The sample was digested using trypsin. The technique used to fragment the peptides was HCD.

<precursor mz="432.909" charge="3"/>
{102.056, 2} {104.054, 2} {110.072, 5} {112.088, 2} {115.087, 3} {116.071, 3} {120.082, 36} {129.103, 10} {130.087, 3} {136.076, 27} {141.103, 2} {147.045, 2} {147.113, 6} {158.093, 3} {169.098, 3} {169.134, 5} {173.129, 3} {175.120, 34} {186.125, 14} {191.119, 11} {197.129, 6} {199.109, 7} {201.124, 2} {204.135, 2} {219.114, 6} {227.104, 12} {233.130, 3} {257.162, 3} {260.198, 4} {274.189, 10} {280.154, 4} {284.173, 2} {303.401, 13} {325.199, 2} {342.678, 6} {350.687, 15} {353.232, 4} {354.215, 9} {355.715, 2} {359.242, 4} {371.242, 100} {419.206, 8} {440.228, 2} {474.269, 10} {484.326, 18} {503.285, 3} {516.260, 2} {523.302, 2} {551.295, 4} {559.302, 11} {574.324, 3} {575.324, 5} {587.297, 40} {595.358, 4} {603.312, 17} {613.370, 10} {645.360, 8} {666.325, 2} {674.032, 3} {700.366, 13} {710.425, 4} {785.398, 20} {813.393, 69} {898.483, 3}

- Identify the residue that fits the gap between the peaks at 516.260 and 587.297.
  The match is alanine (A): gap 71.037, residue mass 71.037.

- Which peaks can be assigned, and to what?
  175.120 y1 +R, 274.189 y2 +V, 371.242 y3 +P, 186.125 y3^2, 484.326 y4 +I, 613.370 y5 +E, 710.425 y6 +P, 355.715 y6^2, 575.324 y10^2, 419.206 b3 +FDR, 516.260 b4 +P, 587.297 b5 +A, 342.678 b6^2 +P, 813.393 b7 +E, 158.093 y1-17, 257.162 y2-17, 353.232 y3-18, 354.215 y3-17, 595.358 y5-18, 559.302 a5, 785.398 a7, 141.103 internal PA-28, 169.098 internal PA, 169.134 internal PV-28, 197.129 internal PV, 199.109 internal PE-28, 227.104 internal PE, 325.199 internal RPA, 440.228 internal DRPA, 102.056 immonium E, 112.088 immonium R-17, 120.082 immonium F

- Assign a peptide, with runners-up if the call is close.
  FDRPAPEIPVR
Match confidence: 99%

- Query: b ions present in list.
  b3, b4, b5, b6 and b7.

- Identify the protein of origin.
  Small ribosomal subunit protein mS23 (mRpS23, Q8IP62), residues 48 to 58; the same sequence is also encoded elsewhere (other genes: 1).

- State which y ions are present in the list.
  y1, y2, y3, y4, y5, y6 and y10.